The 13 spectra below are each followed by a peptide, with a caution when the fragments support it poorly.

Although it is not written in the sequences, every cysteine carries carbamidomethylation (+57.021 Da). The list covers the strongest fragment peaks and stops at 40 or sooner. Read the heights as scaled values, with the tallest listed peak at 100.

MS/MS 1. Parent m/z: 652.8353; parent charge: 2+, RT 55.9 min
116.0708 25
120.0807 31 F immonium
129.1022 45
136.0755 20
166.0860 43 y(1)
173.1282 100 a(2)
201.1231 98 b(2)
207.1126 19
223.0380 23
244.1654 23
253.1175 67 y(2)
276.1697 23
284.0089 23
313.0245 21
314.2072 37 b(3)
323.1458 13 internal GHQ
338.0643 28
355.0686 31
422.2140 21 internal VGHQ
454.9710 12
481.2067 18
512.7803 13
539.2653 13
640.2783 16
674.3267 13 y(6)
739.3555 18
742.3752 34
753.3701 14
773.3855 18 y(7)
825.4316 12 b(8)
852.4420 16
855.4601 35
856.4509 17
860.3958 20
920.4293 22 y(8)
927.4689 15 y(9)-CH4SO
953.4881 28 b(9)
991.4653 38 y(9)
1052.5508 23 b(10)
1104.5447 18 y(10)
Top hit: SLLAM[Oxidation]VGHQVSF, 0.99
Cleavages seen: 9 of 11; Species: Homo sapiens

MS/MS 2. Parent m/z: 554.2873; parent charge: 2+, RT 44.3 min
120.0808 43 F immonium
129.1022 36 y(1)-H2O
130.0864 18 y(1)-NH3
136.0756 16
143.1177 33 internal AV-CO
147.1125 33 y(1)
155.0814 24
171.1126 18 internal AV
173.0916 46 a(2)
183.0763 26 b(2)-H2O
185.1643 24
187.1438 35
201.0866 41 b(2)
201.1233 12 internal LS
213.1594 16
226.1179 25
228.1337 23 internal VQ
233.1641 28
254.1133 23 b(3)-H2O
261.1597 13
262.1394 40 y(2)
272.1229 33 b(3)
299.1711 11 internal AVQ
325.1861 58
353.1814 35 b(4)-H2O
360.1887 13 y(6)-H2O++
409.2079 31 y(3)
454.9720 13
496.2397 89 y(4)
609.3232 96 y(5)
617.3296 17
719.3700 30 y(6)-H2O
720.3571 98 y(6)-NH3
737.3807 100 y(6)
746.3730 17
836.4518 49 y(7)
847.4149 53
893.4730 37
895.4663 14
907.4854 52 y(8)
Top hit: EAAVQLSFDK, 0.99
Cleavages seen: 8 of 9; Species: Homo sapiens

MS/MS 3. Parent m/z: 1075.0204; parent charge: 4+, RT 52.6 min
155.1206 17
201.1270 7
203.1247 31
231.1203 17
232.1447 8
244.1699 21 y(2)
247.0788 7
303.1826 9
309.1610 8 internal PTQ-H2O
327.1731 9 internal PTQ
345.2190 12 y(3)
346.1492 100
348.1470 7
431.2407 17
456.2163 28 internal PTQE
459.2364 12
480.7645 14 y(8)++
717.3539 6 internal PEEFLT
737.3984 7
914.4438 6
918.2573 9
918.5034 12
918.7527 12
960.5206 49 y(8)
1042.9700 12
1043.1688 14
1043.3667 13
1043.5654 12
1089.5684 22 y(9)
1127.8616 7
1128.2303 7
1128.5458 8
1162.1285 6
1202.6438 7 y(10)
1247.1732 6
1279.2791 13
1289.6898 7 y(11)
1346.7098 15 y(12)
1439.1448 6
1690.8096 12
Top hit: ELTDAVKVM[Oxidation]DLPTQEPALGTTCYASGWGSIEPEEFLTPK, 0.60

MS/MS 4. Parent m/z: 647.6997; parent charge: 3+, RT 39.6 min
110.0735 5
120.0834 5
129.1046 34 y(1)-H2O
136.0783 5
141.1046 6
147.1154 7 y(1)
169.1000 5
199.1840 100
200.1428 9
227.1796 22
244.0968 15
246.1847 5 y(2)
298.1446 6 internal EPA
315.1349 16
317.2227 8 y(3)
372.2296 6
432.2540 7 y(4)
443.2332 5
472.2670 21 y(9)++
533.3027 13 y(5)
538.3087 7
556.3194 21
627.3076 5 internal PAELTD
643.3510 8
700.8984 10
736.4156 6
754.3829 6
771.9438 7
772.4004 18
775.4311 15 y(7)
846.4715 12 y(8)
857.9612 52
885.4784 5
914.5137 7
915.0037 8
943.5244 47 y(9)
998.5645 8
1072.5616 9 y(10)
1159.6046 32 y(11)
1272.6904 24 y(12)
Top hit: [Acetyl]-LMLLRLSEPAELTDAVK, 0.99
Cleavages seen: 11 of 16; Species: Homo sapiens

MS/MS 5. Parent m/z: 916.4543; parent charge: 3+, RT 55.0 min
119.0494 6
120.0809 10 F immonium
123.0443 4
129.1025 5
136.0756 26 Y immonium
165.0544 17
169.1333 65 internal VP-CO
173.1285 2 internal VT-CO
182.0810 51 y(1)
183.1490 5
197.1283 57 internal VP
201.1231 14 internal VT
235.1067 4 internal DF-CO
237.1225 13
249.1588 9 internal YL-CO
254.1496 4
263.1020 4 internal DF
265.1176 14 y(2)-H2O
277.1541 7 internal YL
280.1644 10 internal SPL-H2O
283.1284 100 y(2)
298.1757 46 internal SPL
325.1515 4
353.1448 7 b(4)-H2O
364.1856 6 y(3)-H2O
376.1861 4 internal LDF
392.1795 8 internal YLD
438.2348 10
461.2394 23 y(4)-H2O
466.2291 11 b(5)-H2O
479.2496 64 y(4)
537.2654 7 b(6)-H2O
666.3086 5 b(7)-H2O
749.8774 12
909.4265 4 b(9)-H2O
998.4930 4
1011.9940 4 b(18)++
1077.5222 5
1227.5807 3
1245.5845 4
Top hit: EGSPLAEKDENGKYLYLDFVPVTY, 0.60

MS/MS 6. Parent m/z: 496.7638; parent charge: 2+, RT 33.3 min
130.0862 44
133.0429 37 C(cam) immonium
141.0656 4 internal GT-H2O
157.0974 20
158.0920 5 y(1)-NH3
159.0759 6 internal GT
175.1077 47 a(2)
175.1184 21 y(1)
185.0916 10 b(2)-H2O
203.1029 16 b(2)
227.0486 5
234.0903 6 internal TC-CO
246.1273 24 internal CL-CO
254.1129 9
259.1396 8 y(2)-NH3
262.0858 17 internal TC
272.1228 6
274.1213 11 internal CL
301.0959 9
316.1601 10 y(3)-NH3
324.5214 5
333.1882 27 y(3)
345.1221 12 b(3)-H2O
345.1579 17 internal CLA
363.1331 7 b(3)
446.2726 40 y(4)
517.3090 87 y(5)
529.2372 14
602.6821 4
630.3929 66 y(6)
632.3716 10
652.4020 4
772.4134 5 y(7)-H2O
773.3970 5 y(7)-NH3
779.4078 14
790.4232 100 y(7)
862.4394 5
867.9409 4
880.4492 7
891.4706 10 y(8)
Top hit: TTCLALGTR, 0.99
Cleavages seen: 7 of 8

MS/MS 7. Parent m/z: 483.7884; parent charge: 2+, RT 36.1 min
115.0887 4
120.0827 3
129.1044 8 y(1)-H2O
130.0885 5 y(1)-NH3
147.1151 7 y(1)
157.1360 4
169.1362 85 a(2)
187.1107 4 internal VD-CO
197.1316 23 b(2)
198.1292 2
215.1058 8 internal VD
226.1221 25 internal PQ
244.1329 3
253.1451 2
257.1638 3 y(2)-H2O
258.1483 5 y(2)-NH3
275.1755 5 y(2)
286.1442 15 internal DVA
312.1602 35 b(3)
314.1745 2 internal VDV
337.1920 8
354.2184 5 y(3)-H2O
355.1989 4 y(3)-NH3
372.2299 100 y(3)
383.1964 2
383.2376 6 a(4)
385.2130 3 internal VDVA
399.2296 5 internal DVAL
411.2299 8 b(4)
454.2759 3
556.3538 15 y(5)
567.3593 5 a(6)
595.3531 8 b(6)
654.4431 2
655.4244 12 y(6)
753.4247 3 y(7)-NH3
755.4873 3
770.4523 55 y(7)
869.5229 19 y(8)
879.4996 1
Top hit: PVDVALPQK, 0.99
Cleavages seen: 7 of 8; Species: Homo sapiens

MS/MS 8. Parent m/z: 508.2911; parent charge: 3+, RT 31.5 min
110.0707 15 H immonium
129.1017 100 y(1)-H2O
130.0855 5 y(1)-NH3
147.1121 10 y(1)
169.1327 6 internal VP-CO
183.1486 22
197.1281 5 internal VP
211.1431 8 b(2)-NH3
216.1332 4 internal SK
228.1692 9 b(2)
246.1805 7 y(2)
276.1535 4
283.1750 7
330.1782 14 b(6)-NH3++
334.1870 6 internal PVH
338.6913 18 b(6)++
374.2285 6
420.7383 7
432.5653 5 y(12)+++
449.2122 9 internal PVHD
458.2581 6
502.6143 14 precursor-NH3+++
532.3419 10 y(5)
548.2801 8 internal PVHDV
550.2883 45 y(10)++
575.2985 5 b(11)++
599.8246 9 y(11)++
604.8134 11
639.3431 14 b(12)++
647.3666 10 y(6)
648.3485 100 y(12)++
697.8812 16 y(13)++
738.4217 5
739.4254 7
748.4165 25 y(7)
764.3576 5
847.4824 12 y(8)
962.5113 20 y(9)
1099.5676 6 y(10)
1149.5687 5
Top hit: KVPVHDVTDASKVK, 0.99
Cleavages seen: 12 of 13; Species: Homo sapiens

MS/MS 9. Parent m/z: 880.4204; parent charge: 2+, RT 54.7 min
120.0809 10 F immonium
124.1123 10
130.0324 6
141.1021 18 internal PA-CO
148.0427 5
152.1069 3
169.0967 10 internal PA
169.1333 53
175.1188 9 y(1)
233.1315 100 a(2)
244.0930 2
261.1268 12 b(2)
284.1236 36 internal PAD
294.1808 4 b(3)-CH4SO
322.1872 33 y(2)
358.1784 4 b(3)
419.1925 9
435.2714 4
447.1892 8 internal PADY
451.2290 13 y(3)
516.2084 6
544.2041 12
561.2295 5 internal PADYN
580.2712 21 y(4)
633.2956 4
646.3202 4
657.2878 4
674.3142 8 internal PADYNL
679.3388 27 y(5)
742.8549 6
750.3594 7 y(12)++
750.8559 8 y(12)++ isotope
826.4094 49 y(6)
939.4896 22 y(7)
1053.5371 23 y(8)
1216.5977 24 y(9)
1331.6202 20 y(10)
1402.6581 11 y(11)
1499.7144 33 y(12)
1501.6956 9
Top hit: M[Oxidation]LPADYNLFVEEFR, 0.99
Cleavages seen: 12 of 13; Species: Homo sapiens

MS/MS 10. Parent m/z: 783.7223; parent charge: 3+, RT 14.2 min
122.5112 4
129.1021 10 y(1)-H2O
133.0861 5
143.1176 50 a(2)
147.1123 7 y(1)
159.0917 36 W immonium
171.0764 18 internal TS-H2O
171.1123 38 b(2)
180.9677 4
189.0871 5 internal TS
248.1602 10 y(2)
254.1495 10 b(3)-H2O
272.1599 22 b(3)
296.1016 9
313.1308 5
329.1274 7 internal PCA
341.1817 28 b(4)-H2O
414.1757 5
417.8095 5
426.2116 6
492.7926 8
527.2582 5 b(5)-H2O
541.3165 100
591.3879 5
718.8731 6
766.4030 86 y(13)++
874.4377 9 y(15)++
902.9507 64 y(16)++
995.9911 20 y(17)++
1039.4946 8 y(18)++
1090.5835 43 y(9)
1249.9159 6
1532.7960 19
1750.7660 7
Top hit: GITSWGSEPCALPERPSLYTK, 0.90
Cleavages seen: 9 of 20; Species: Homo sapiens

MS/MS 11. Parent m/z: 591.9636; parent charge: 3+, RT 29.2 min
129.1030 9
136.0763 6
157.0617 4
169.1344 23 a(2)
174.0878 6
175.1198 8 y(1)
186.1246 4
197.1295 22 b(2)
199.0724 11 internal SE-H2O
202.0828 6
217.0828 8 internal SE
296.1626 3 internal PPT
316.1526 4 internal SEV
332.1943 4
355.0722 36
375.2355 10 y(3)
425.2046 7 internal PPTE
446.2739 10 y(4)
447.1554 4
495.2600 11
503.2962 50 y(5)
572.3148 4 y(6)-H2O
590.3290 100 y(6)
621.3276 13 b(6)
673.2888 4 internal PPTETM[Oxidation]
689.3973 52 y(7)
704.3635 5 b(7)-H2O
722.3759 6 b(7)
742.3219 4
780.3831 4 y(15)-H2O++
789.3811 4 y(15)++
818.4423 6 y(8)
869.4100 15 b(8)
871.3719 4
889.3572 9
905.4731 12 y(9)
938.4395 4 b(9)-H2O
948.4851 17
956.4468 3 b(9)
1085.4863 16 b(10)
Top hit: PVPPTETM[Oxidation]SEVSGATVR, 0.99
Cleavages seen: 11 of 16; Species: Homo sapiens

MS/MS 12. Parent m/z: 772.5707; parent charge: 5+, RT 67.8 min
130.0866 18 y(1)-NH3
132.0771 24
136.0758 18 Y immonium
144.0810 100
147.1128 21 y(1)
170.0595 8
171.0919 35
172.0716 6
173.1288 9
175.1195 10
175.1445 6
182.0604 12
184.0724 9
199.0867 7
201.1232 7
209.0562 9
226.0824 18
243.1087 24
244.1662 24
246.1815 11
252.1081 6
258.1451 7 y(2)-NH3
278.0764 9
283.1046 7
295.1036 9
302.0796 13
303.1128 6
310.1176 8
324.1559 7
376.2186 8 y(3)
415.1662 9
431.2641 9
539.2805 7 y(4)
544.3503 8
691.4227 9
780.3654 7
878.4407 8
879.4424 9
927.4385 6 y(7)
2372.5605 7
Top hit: [Carbamyl]-SKLTVDKSRWQQGNVFSCSVMHEALHNHYTQK, 0.60

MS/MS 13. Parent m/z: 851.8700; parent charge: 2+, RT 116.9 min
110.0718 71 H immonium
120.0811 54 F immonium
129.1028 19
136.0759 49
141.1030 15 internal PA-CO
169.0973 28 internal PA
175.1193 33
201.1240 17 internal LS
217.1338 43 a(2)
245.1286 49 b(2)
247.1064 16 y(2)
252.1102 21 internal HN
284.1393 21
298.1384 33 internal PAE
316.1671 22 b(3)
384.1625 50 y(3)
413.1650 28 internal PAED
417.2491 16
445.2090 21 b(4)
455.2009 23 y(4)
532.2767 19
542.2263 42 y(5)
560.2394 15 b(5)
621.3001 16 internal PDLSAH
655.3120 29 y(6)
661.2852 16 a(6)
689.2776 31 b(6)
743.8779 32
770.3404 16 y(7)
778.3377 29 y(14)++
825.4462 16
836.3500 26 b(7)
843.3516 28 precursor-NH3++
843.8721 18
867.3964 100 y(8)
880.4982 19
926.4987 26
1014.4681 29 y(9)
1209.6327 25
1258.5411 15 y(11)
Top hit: FPAEDEFPDLSAHNN, 0.99
Cleavages seen: 13 of 14; Species: Homo sapiens

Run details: Taxon: Homo sapiens. Method used for fragmentation: HCD.